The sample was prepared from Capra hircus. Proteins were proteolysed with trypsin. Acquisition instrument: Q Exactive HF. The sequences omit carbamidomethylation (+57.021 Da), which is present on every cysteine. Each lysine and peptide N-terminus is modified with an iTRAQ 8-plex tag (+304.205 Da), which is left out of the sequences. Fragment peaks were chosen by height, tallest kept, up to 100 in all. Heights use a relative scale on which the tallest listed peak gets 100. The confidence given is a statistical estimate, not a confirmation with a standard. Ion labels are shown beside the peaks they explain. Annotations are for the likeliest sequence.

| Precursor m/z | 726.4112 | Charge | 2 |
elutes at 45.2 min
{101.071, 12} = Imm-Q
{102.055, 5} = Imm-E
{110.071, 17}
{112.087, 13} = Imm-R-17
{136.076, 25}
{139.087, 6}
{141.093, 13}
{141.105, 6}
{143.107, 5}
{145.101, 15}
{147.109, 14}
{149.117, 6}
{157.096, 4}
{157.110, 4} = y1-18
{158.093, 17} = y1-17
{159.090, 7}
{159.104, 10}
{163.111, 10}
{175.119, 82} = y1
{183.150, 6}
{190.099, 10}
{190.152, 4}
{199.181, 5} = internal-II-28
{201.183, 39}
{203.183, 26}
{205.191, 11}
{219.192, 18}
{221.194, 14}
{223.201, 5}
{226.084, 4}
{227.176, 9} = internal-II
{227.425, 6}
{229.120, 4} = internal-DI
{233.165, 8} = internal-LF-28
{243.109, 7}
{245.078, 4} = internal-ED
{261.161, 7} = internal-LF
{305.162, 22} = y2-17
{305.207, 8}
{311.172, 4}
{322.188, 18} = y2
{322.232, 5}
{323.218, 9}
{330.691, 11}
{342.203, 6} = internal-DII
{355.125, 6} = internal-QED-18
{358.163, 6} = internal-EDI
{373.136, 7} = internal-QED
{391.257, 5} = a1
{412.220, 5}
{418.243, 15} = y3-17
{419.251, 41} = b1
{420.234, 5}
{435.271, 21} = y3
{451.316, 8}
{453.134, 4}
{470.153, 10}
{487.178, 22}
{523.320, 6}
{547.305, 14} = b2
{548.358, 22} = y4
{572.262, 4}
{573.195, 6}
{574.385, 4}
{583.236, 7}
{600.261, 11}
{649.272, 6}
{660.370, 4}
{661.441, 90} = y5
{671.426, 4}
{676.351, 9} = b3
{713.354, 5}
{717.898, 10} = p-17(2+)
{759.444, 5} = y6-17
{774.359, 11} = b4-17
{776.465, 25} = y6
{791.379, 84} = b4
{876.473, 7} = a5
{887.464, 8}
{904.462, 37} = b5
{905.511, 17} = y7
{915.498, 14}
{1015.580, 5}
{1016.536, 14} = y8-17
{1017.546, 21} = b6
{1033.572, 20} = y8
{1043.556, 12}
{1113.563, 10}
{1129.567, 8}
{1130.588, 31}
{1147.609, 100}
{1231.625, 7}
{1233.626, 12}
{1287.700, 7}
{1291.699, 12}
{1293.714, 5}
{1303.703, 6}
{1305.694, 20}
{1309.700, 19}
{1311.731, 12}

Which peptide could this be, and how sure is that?
NQEDIILFR (99%)

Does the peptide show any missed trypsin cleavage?
Zero.

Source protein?
UPF3B regulator of nonsense mediated mRNA decay (UPF3B, A0A452DKH7), residues 103 to 111 (not unique: other genes encoding it, 2).

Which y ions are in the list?
y1, y2, y3, y4, y5, y6, y7 and y8.